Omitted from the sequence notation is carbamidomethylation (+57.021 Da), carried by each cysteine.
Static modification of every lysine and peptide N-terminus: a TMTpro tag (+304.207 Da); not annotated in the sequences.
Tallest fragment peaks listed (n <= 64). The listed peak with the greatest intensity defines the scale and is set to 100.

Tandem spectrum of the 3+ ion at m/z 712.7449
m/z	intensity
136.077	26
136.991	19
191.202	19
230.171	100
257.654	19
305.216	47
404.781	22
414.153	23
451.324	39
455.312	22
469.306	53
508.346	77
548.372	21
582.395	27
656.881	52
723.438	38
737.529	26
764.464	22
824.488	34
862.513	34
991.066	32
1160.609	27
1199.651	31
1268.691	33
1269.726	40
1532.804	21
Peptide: KAEPYDTSQGK - confident
Modified residues: only the fixed ones
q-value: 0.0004
Protein match: Serine/threonine-protein kinase tousled-like 2 (Tlk2, O55047)
Observed mass: 2135.213 Da
Residues the ladder does not order: P4-D6, S8-Q9
Fragment annotation: y2+ (508.346), b3++ (469.306), b6++ (656.881), cleaved tag (305.216), y1+ (451.324), y4+ (723.438), y5+ (824.488), b1+ (737.529), immonium Y (136.077), b2++ (404.781)

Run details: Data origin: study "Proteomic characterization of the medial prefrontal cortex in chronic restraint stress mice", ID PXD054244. Species: Mus musculus. Sample details: material: medial prefrontal cortex. The sample was digested using trypsin. Spectra were acquired on Orbitrap Fusion Lumos.